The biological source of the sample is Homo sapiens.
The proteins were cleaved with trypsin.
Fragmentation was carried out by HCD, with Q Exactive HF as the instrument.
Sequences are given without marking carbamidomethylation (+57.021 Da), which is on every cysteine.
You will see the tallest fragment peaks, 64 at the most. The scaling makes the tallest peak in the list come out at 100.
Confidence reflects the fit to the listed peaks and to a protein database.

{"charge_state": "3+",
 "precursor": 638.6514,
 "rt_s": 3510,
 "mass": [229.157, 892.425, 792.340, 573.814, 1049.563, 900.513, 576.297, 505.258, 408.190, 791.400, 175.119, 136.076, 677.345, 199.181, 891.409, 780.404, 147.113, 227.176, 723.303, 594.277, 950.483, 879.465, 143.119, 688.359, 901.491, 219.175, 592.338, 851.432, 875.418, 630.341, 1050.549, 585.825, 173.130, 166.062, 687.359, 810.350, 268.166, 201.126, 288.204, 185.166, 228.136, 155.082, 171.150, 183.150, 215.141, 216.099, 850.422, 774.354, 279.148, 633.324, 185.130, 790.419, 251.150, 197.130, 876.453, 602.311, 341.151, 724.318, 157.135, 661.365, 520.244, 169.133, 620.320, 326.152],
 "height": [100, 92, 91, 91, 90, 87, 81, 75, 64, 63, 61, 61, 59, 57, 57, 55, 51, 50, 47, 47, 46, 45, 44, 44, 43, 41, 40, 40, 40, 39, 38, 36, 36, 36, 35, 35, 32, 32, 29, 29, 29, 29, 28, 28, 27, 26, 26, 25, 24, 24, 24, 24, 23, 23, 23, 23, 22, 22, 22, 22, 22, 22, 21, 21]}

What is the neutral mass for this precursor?
Evaluating 3 × (m/z − 1.00728) gives 1912.932 Da.

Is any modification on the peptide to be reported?
Yes - formylation on the N-terminus.

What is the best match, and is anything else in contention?
[Formyl]-HIEWESVLTNTAGCLR (90%)

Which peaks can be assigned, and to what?
mz,ion
166.062,b1
175.119,y1
251.150,a2
279.148,b2
288.204,y2
408.190,b3
505.258,y4
576.297,y5
594.277,b4
677.345,y6
723.303,b5
774.354,y7-NH3
791.400,y7
792.340,b6-H2O
810.350,b6
875.418,y8-NH3
891.409,b7-H2O
892.425,y8

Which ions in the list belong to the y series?
y1, y2, y4, y5, y6, y7 and y8.

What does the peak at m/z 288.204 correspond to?
It is y2 at m/z 288.204: the last 2 residues (LR), charge 1+.

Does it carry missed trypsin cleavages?
No missed cleavages.

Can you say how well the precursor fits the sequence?
The calculated m/z is 638.6440, so the error is +11.6 ppm.